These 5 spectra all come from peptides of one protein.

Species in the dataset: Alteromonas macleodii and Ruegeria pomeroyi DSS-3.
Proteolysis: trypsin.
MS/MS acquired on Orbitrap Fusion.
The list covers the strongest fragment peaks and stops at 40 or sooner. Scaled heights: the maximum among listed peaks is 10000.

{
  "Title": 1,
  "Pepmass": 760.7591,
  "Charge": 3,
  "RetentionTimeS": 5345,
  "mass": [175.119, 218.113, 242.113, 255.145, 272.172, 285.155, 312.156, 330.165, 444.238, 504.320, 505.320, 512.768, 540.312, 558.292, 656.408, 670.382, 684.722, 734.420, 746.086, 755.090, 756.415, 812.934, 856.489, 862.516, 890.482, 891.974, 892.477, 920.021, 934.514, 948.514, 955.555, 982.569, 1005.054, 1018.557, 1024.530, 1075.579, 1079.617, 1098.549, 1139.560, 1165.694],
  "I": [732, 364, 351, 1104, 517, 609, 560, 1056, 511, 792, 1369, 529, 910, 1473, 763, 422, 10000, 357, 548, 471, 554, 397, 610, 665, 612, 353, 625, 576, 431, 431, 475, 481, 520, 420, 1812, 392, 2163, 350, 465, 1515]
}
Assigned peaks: y1 = 175.119 | y2 = 272.172 | y6 = 656.408 | y8 = 856.489 | y9 = 955.555 | y11 = 1165.694 | y16++ = 862.516 | y17++ = 920.021 | y19+++ = 684.722 | b10++ = 558.292 | b15++ = 812.934 | b17++ = 891.974 | b18++ = 948.514 | b19++ = 1005.054 | y2-NH3 = 255.145 | y20-NH3++ = 1075.579 | b10-NH3 = 1098.549 | p-NH3+++ = 755.090 | b17++ M+1 = 892.477
Likeliest peptide: IDGRDTTTVRPIVAETGLLPR
Match confidence: near certain
Lower-ranked matches: -

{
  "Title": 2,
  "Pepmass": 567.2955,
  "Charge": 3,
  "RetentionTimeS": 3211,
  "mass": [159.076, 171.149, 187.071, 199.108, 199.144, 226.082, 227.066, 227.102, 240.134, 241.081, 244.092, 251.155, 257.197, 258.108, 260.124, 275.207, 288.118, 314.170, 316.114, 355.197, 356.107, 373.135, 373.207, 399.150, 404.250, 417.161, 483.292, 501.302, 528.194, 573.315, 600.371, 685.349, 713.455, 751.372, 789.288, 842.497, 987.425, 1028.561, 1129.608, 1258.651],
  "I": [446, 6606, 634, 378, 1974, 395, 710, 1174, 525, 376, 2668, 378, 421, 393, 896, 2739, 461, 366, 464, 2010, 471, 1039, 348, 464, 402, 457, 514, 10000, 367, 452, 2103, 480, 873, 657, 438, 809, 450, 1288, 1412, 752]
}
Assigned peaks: y2 = 275.207 | y3 = 404.250 | y4 = 501.302 | y4++ = 251.155 | y5 = 600.371 | y6 = 713.455 | y7 = 842.497 | y9 = 1028.561 | y10 = 1129.608 | y11 = 1258.651 | y13++ = 751.372 | b2 = 199.144 | b3 = 314.170 | b9 = 987.425 | y2-H2O = 257.197 | y4-H2O = 483.292 | y12-NH3++ = 685.349 | a2 = 171.149 | internal-TG = 159.076 | internal-GE = 187.071 | internal-PE-CO = 199.108 | internal-PE = 227.102 | internal-DQ = 244.092 | internal-QE = 258.108 | internal-ETG = 288.118 | internal-GEE = 316.114 | internal-PEK = 355.197 | internal-DQE = 373.135 | internal-ETGE = 417.161
Likeliest peptide: VVDQETGEEIVPEKK
Match confidence: near certain
Lower-ranked matches: -

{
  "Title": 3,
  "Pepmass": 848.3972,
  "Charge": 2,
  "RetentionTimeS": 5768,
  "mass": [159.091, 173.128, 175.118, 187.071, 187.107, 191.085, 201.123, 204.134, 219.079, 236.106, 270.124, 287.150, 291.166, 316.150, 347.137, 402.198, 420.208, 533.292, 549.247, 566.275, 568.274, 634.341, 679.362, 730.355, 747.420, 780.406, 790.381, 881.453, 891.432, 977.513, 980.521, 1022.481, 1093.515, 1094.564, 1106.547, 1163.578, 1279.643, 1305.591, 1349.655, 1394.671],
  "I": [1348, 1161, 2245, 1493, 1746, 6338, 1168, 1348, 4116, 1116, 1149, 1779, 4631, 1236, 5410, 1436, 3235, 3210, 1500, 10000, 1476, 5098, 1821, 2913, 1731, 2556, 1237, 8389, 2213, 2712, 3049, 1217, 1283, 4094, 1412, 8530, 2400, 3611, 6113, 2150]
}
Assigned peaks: y2 = 204.134 | y3 = 291.166 | y4 = 420.208 | y5 = 533.292 | y6 = 634.341 | y7 = 747.420 | y9 = 977.513 | y10 = 1106.547 | y11 = 1163.578 | y12 = 1349.655 | b2 = 219.079 | b3 = 347.137 | y2-NH3 = 187.107 | y4-H2O = 402.198 | y13-H2O++ = 730.355 | a2 = 191.085 | internal-GE = 187.071 | imm. W = 159.091
Likeliest peptide: SMQWGEETLTLESGK
Match confidence: near certain
Lower-ranked matches: -
Probable co-eluting peptide: VSIDGQNVTTLPMYR [z=2] - y1 = 175.118 | y4 = 566.275 | y5 = 679.362 | y6 = 780.406 | y7 = 881.453 | y8 = 980.521 | y9 = 1094.564 | y11 = 1279.643 | y12 = 1394.671

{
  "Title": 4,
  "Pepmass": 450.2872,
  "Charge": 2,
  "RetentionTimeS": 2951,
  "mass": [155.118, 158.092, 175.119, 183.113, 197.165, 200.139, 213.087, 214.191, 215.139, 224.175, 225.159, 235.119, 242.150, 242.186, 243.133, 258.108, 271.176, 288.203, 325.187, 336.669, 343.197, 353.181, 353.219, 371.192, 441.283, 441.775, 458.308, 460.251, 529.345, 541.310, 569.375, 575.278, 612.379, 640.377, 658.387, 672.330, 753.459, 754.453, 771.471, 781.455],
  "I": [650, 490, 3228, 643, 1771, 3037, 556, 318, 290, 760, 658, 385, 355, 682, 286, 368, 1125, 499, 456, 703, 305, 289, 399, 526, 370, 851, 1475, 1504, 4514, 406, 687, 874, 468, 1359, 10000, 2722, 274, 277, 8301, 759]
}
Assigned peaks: y1 = 175.119 | y2 = 288.203 | y4 = 458.308 | y5 = 529.345 | y6 = 658.387 | y7 = 771.471 | b2 = 242.186 | y1-NH3 = 158.092 | y2-NH3 = 271.176 | y6-H2O = 640.377 | y7-H2O = 753.459 | b2-H2O = 224.175 | b2-NH3 = 225.159 | b3-H2O = 353.219 | a2 = 214.191 | p-H2O++ = 441.283 | p-NH3++ = 441.775 | internal-LE-CO = 215.139 | internal-AGI = 242.150 | internal-LE = 243.133 | internal-EAG = 258.108 | internal-LEAG = 371.192
Likeliest peptide: KLEAGILR
Match confidence: near certain
Lower-ranked matches: -

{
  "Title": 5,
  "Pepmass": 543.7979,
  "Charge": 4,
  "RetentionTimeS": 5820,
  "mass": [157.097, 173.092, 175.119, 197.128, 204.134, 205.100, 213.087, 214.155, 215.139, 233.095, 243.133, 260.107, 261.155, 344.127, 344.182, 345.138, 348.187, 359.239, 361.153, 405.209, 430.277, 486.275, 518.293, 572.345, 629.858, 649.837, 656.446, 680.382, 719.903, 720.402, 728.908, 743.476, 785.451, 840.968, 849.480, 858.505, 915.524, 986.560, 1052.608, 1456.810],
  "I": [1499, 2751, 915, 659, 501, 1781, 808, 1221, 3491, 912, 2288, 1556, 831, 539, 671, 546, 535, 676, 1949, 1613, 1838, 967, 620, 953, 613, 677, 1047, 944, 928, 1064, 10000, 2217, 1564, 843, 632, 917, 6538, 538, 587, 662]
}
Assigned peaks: y2 = 204.134 | y3 = 261.155 | y4 = 348.187 | y5 = 405.209 | y6 = 518.293 | y11++ = 572.345 | y12++ = 629.858 | y13++ = 680.382 | y14 = 1456.810 | y14++ = 728.908 | y14+++ = 486.275 | y15++ = 785.451 | y16++ = 849.480 | b2 = 243.133 | b3 = 344.182 | y14-H2O++ = 719.903 | y14-NH3++ = 720.402 | y16-NH3++ = 840.968 | a2 = 215.139 | internal-TM-CO = 205.100 | internal-TM = 233.095 | internal-MQ = 260.107 | internal-TMQ = 361.153
Likeliest peptide: IETMQIPTDKIREVIGSGGK
Match confidence: near certain
Lower-ranked matches: -
Probable co-eluting peptide: TAGDSLLAALR [z=2] - b2 = 173.092 | y1 = 175.119 | b4 = 345.138 | y3 = 359.239 | y4 = 430.277 | y6 = 656.446 | y7 = 743.476 | y8 = 858.505 | y9 = 915.524 | y10 = 986.560

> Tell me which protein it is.
Polyribonucleotide nucleotidyltransferase (pnp, Q5LN23, Ruegeria pomeroyi).

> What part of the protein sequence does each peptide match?
SMQWGEETLTLESGK (8-22), KLEAGILR (302-309), IDGRDTTTVRPIVAETGLLPR (319-339), IETMQIPTDKIREVIGSGGK (558-577), VVDQETGEEIVPEKK (694-708).

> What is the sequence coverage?
Sequence coverage is 11% (79 of 714 residues).